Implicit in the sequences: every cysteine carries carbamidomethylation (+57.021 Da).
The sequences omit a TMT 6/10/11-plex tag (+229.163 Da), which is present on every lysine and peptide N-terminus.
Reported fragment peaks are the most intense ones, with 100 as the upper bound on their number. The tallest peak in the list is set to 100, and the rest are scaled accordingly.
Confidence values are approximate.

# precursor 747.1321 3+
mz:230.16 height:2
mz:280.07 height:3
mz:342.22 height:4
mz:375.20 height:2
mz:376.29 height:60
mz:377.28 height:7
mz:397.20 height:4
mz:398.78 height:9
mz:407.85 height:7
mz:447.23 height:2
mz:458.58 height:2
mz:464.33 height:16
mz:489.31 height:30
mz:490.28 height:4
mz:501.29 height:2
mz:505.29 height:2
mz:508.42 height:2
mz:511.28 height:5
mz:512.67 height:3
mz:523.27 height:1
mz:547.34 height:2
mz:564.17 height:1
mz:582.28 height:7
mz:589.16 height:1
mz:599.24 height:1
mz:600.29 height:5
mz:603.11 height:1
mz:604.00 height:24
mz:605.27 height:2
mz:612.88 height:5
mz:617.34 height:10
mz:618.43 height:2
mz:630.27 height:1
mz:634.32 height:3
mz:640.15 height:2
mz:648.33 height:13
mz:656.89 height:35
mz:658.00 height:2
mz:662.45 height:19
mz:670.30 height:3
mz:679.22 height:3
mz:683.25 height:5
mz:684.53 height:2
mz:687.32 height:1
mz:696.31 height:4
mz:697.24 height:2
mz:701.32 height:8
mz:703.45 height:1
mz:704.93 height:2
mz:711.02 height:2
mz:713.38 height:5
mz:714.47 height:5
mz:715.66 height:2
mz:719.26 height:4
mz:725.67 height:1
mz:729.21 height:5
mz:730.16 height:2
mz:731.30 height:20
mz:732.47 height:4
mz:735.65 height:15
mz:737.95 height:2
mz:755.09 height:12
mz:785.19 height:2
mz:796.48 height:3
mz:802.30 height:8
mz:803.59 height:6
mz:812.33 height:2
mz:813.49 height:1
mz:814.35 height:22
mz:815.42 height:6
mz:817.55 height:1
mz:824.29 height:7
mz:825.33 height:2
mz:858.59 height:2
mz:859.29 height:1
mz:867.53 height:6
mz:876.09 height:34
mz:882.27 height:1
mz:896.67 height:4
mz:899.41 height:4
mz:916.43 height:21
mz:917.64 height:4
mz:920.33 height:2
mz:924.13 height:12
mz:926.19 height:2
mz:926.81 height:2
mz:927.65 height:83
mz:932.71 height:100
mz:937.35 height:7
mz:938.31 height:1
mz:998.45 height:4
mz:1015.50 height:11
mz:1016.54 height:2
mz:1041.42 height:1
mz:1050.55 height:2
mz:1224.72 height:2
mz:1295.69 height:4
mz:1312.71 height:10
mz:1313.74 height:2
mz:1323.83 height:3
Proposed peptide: TVAVTIIPSIVNANQIK, firm
PTMs: only the fixed ones | Formula: C96[13C]8H181N23[15N]2O28 | Calculated mass: 2238.3717 Da | Bond coverage: 10 of 16 | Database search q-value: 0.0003 | From protein: Copper-transporting ATPase 1 (ATP7A, Q04656) | Location: 124-140 | Taxon: Homo sapiens | Residues the ladder does not order: T1-A3, V4-T5, P8-I10, N12-A13
Labelled peaks: 376.29 y1, 489.31 y2, 617.34 y3, 731.30 y4, 916.43 y6, 1015.50 y7, 1312.71 y10, 656.89 y10++, 501.29 b3, 701.32 b5, 814.35 b6, 927.65 b7, 464.33 b7++, 1224.72 b10, 612.88 b10++, 1323.83 b11, 662.45 b11++, 755.09 b13++, 876.09 b15++, 932.71 b16++, 899.41 y6-NH3, 998.45 y7-NH3, 582.28 b4-H2O, 683.25 b5-H2O, 796.48 b6-H2O, 547.34 b9-H2O++, 604.00 b10-H2O++, 648.33 y10-NH3++ or y10-H2O++, 377.28 y1 13C, 490.28 y2 13C, 618.43 y3 13C, 732.47 y4 13C, 815.42 b6 13C, 1016.54 y7 13C, 1313.74 y10 13C

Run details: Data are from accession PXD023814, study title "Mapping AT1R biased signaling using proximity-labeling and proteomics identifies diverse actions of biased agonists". The sample derives from Homo sapiens. Enzymatic digestion was performed using trypsin. Fragmented by CID. Fragment tolerance: 0.5 m/z.